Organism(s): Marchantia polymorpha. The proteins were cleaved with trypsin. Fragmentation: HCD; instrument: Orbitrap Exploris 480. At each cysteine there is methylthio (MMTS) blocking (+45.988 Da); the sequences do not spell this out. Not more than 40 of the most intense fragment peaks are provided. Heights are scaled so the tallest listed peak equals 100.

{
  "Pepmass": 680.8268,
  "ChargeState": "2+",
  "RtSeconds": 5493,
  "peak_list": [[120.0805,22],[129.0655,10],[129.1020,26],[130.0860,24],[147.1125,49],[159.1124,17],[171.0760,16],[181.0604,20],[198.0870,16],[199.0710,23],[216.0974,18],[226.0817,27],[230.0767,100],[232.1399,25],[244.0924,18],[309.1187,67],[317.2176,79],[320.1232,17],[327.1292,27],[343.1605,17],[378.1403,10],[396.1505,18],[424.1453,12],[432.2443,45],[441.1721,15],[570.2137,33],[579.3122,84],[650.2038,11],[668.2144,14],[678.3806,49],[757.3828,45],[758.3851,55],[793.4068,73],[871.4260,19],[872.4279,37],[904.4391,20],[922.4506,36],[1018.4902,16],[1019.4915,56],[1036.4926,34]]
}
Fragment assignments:
232.1399,y2 +GR
757.3828,y7
871.4260,y8 +N
1018.4902,y9 +F
230.0767,b2 +DN
343.1605,b3 +I
120.0805,immonium F
Match: DNIFNPLAEDGR
Posterior probability: 0.90
PTMs: none; Elemental formula: C58H89N17O21; Theoretical neutral mass: 1359.6419 Da; Mass error: -2.1 ppm; Neutral mass: 1359.639 Da; Order not shown by the fragments: D1-N2, P6-D10, G11-R12